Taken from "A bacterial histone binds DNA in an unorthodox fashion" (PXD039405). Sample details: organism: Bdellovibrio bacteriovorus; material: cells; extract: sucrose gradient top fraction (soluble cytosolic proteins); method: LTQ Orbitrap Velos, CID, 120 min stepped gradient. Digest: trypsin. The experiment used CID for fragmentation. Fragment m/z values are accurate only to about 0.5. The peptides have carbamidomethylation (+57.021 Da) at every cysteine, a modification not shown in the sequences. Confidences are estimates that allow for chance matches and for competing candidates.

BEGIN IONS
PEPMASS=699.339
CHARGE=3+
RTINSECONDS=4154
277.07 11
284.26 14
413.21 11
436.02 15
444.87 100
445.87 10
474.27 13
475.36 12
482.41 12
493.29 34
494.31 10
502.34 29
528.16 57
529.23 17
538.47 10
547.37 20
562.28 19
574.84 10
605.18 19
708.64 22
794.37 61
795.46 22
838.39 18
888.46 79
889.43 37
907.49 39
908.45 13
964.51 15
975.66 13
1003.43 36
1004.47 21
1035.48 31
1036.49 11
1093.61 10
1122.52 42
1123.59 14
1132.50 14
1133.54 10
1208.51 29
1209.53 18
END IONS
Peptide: VHSQTGAPWEDPQTSNTIK
Confidence: 90%
Also possible: nothing close
Modified residues: none
Calculated mass: 2094.9970 Da
Matched intensity: 52%
Cleavages seen: 6 of 18
From protein: Uncharacterized protein (Bd1888, Q6MLW5)
Position in protein: 640-658
Taxon: Bdellovibrio bacteriovorus
Observed mass: 2094.995 Da
Peak identities:
m/z 277.07: b5^2
m/z 444.87: y8^2
m/z 493.29: y9-H2O^2
m/z 502.34: y9^2
m/z 547.37: b10^2
m/z 562.28: y5
m/z 605.18: b11^2
m/z 888.46: y8
m/z 889.43: y8 iso1
m/z 964.51: b9
m/z 975.66: b18^2
m/z 1003.43: y9
m/z 1004.47: y9 iso1
m/z 1093.61: b10
m/z 1132.50: y10
m/z 1133.54: y10 iso1
m/z 1208.51: b11
m/z 1209.53: b11 iso1